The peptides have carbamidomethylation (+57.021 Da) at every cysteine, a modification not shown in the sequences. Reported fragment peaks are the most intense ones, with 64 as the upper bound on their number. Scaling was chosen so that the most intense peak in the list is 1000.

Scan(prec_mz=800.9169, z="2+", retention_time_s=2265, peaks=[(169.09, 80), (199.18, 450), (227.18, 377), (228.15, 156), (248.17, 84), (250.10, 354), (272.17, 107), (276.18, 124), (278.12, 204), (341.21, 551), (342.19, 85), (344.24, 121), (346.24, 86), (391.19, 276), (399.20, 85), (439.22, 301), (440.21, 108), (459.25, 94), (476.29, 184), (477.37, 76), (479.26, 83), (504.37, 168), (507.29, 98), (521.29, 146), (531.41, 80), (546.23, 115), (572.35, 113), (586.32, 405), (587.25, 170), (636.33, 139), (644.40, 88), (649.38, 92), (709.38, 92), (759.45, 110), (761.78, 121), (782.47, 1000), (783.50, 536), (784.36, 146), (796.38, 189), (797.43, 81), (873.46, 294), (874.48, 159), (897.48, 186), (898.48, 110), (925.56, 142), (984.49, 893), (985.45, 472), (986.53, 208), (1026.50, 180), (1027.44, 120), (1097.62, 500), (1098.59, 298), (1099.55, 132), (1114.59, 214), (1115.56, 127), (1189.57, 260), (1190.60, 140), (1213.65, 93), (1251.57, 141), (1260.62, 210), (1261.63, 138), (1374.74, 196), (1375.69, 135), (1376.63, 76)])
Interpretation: LLNYISDPVFYEK
Estimated confidence: very strong
Calculated mass: 1599.8185 Da; Precursor mass error: +0.5 ppm; Matched intensity: 56%; Backbone bonds with an ion: 9 of 12; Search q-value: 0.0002; Precursor neutral mass: 1599.819 Da; Residues the ladder does not order: P8-V9, E12-K13
Marked peaks: a_2 (199.18), b_2 (227.18), y_2 (276.18), b_3 (341.21), y_3 (439.22), y_3 M+1 (440.21), a_4 (476.29), b_4 (504.37), y_4 (586.32), y_4 M+1 (587.25), y_6 (782.47), y_6 M+1 (783.50), y_7 (897.48), y_8 (984.49), y_8 M+1 (985.45), y_9 (1097.62), y_9 M+1 (1098.59), y_10 (1260.62), y_10 M+1 (1261.63), y_11 (1374.74), y_11 M+1 (1375.69)

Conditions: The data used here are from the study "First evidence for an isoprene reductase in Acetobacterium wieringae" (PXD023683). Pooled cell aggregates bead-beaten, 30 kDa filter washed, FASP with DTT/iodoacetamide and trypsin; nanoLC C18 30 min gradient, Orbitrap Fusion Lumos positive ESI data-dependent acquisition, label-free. The sample: organism: enrichment culture (Acetobacterium wieringae and Comamonas sp.); material: cells; medium: H2/bicarbonate minimal medium; treatment: isoprene; time: 10 days. Digested with trypsin. The peptide ions were fragmented by HCD; the mass spectrometer was Orbitrap Fusion Lumos. Fragments were measured at unit resolution, so match them within 0.5 m/z.